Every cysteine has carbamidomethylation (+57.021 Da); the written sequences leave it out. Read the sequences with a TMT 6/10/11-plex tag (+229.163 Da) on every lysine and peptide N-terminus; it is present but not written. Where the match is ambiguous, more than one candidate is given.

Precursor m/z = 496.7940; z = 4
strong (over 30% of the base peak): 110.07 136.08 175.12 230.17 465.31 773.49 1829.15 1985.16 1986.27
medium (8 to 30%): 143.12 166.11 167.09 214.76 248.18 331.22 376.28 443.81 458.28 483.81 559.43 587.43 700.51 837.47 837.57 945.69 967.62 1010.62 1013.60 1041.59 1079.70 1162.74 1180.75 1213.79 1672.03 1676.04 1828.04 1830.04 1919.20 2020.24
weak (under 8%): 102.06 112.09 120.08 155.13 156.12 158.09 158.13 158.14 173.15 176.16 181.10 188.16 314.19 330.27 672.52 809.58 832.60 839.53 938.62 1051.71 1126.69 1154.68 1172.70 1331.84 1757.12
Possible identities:
#1 KLHELTVMQDRR (0.99)
Mods: only the fixed ones
Molecular formula: C80[13C]8H152N24[15N]2O23S
Monoisotopic mass: 1983.1453 Da
Matched intensity: 31%
Source protein: Kinesin-1 heavy chain (KIF5B, P33176)
Organism: Homo sapiens
Measured neutral mass: 1983.147 Da
Interpreted peaks: 175.12 [y(1)], 331.22 [y(2)], 166.11 [y(2)^2], 587.43 [b(1)], 700.51 [b(2)], 837.57 [b(3)], 483.81 [b(4)^2], 1079.70 [b(5)], 1180.75 [b(6)], 158.09 [y(1)-NH3], 314.19 [y(2)-NH3], 1162.74 [b(6)-H2O], 559.43 [a(1)], 672.52 [a(2)], 809.58 [a(3)], 1051.71 [a(5)], 102.06 [E immonium], 110.07 [H immonium], 112.09 [R-NH3 immonium], 230.17 [whole tag]

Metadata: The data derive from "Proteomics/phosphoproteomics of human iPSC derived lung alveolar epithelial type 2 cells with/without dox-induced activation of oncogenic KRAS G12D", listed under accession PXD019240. Source species: Homo sapiens. Sample conditions: strain: iPSC line with NKX2-1 GFP and SFTPC tdTomato reporters; material: iPSC-derived alveolar epithelial type 2 cells; genotype: doxycycline-inducible KRAS G12D in AAVS1; extract: whole proteome; tmt mix: doxycycline vs vehicle. The protease here was trypsin. Measured on Q Exactive HF-X. Peaks come from MaxQuant's processed lists, in which most multiply charged fragments are given as 1+.